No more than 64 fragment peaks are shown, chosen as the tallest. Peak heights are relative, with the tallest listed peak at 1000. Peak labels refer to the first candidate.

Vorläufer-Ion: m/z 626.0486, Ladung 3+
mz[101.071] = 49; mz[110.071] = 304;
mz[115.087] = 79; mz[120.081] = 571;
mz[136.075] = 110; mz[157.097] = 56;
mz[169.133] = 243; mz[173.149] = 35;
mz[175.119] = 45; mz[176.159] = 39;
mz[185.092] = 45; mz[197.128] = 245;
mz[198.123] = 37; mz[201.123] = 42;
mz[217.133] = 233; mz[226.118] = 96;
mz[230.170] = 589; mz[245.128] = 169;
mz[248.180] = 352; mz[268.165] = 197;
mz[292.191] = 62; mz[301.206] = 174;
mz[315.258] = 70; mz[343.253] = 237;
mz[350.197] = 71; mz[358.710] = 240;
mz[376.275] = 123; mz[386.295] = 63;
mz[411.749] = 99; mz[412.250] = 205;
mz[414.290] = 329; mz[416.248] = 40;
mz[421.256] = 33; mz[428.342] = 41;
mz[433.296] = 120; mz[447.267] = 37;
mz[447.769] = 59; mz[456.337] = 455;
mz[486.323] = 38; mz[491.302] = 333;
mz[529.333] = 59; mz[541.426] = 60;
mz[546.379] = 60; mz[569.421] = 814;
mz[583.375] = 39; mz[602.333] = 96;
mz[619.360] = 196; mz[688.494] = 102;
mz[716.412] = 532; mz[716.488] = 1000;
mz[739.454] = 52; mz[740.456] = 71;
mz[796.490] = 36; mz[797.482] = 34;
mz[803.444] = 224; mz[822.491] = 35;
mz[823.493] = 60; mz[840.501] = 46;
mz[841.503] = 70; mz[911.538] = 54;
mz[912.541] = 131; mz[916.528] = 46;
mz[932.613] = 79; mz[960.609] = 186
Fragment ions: 491.30 (y2 +K[TMT6plex]D); 619.36 (y3 +Q); 716.41 (y4 +P); 358.71 (y4^2); 803.44 (y5 +S); 916.53 (y6 +L); 343.25 (b1 +[TMT6plex]-L); 456.34 (b2 +L); 569.42 (b3 +L); 716.49 (b4 +F); 960.61 (b6 +PF); 602.33 (y3-17); 350.20 (y4-17^2); 315.26 (a1); 428.34 (a2); 541.43 (a3); 688.49 (a4); 932.61 (a6); 157.10 (SP-28 internal); 185.09 (SP internal); 198.12 (PQ-28 internal); 201.12 (LS internal); 217.13 (FP-28 internal); 226.12 (PQ internal); 245.13 (FP internal); 486.32 (QK[TMT6plex] internal); 583.38 (PQK[TMT6plex] internal); 101.07 (imm Q); 120.08 (imm F); 230.17 (cleaved tag)
Interpretation: [TMT6plex]-LLLFPFLSPQK[TMT6plex]D
Estimated confidence: very high, 99%
Other possibilities: none
Error: -1.9 ppm | Intensity explained: 65% | Backbone bonds with an ion: 9 of 11 | Observed mass: 1875.124 Da | Cleavage: one end was not made by the enzyme

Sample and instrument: Sample from Mus musculus. Experimental condition: material: primary lung fibroblasts; tmt channels: control, hypoosmotic, hyperosmotic, low temperature, high temperature (duplicates) mixed in one run. Enzyme: trypsin. How were the spectra acquired? On Q Exactive, using HCD.